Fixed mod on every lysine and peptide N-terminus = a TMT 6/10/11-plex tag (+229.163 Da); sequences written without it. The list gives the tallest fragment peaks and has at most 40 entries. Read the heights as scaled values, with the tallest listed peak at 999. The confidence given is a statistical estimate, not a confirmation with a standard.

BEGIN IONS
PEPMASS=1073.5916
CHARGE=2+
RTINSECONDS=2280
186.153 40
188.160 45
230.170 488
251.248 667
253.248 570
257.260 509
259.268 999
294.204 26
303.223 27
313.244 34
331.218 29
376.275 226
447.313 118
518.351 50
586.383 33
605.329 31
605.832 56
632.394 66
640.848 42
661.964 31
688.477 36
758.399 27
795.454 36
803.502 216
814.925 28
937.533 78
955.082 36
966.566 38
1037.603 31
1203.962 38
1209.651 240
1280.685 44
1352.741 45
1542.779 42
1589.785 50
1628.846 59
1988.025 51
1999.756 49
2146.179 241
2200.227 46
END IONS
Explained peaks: tag ion at 230.17 | a1 at 303.22 | b1 at 331.22 | y1 at 376.28 | y2 at 447.31 | y3 at 518.35 | b7(2+) at 605.33 | y4 at 632.39 | b8(2+) at 640.85 | b2 at 688.48 | y5 at 795.45 | b3 at 803.50 | b11(2+) at 814.93 | y7 at 937.53 | b4 at 966.57 | b5 at 1037.60 | b7 at 1209.65 | b8 at 1280.69 | b11 at 1628.85 | parent at 2146.18
Sequence: TKDYAGDAAYNAAK
Conf.: very high, 99%
Could also be: n/a
Theoretical neutral mass: 2145.1675 Da
Bonds covered: 12 of 13
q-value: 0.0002
Organism: Pisum sativum
Observed mass: 2145.169 Da
Order taken from the database: G6-D7

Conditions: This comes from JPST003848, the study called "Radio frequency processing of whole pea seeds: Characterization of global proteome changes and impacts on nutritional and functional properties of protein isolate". The origin of the sample is Lathyrus oleraceus subsp. oleraceus. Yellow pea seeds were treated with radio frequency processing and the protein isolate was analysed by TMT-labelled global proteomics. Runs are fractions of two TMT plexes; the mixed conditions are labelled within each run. Sample details: material: seed protein isolate. Enzymatic digestion was performed using trypsin. MS used: Q Exactive.